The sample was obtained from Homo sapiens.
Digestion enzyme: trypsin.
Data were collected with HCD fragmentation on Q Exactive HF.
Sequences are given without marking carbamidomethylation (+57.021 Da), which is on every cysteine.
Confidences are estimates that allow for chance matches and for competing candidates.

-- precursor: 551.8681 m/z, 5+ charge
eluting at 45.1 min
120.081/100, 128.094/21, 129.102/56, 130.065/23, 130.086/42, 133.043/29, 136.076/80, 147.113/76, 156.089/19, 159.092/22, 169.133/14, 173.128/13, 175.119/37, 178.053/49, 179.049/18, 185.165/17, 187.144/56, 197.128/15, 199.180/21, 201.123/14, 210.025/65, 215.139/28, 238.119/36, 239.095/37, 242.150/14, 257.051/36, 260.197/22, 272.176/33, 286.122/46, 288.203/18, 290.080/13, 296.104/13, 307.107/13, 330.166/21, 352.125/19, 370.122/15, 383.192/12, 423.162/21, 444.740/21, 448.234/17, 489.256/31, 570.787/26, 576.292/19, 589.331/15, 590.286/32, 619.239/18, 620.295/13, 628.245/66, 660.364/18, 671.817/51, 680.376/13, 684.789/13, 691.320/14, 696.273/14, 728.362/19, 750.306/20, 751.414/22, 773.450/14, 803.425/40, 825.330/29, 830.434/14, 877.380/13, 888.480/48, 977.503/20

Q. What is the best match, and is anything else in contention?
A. {"LTHHMPLFYCLYENREEEFVK": "99%"}

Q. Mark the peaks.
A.
ion	m/z
y1+	147.113
y3++	197.128
y9++	590.286
y10++	671.817
y11++	728.362
b2+	215.139
b4+	489.256
b5+	620.295
b7+	830.434
b8+	977.503
b9++	570.787
y1-H2O+	129.102
y1-NH3+	130.086
a2+	187.144
immonium F	120.081
immonium C(cam)	133.043
immonium Y	136.076

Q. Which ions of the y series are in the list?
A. y1, y3, y9, y10 and y11.

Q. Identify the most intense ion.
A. m/z 120.081 = immonium F; the immonium ion of phenylalanine.

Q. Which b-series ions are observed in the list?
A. b2, b4, b5, b7, b8 and b9.

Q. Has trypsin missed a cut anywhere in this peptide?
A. 1 missed, following R15.